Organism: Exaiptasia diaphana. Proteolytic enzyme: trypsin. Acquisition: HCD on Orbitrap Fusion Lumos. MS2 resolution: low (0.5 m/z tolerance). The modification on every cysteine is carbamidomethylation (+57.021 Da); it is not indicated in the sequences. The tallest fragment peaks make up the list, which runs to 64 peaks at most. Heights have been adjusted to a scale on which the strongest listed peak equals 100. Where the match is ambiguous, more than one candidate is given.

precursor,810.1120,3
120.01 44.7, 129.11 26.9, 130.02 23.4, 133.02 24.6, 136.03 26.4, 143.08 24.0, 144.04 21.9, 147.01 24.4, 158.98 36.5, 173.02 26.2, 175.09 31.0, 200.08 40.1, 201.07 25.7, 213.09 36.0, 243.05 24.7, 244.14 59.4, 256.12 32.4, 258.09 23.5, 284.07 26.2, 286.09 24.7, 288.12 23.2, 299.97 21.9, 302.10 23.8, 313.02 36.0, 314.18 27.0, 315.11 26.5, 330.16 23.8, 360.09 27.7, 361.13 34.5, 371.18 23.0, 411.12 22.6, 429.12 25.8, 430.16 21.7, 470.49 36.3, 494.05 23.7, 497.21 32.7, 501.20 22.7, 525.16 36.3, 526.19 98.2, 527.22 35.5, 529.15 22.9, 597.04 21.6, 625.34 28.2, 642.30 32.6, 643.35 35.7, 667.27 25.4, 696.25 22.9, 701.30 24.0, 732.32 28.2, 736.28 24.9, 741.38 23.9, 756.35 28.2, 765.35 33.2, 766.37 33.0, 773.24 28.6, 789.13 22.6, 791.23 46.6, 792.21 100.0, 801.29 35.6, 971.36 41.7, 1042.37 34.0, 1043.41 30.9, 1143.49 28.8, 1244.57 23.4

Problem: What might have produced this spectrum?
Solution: TAITDAAGVASLLTTAETVIVDAPK
Chance of being right: 0.99
Other contenders: none

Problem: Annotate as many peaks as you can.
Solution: 147.01 -> y1 | 173.02 -> b2 | 244.14 -> y2 | 258.09 -> a3 | 286.09 -> b3 | 371.18 -> y7 2+ | 529.15 -> y5 | 625.34 -> y6-NH3 | 642.30 -> y6 | 643.35 -> b14 2+ | 701.30 -> b8 | 736.28 -> y14 2+ | 741.38 -> y7 | 971.36 -> y9 | 1042.37 -> y10 | 1143.49 -> y11 | 1244.57 -> y12

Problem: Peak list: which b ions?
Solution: b2, b3, b8 and b14.

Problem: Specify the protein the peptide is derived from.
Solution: Heat shock protein 60 (A0A913XXE1), residues 537 to 561.

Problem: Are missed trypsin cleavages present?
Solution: No missed sites.

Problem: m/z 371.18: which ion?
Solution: Identity of m/z 371.18: y7 2+ - the last 7 residues (VIVDAPK), charge 2+.